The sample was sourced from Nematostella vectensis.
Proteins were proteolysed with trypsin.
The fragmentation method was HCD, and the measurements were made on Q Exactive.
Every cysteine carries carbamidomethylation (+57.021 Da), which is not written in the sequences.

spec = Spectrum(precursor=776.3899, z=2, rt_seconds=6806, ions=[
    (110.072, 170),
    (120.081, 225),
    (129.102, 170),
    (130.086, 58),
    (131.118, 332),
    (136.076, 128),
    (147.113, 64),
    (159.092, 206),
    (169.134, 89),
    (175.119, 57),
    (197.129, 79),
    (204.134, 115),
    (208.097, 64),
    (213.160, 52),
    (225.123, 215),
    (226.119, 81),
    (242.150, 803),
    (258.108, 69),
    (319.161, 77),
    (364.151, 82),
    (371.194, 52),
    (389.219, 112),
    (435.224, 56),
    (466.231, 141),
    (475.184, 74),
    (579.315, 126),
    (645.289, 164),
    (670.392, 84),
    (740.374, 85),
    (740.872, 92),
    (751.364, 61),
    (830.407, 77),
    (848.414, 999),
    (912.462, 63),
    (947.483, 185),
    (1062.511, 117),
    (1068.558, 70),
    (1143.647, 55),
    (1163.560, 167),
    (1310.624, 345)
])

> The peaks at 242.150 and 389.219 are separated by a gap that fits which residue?
With a residue mass of 147.068, phenylalanine (F) matches the gap of 147.069.

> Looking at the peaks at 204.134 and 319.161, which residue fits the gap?
The interval measures 115.027 and matches aspartate (D), residue mass 115.027.

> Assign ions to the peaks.
ion	m/z
y1 +K	147.113
y2 +G	204.134
y3 +D	319.161
y4 +F	466.231
y5 +I	579.315
y7 +GD	751.364
y8 +P	848.414
y9 +V	947.483
y10 +D	1062.511
y11 +T	1163.560
y12 +F	1310.624
b2 +IQ	242.150
b3 +F	389.219
y1-H2O	129.102
y1-NH3	130.086
y8-H2O	830.407
b2-NH3	225.123
internal VP-CO	169.134
internal VP	197.129
internal FTD	364.151
internal PGDIFD	645.289
Imm-F	120.081

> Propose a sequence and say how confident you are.
IQFTDVPGDIFDGK (firm, 99%)

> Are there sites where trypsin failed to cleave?
Missed sites: 0.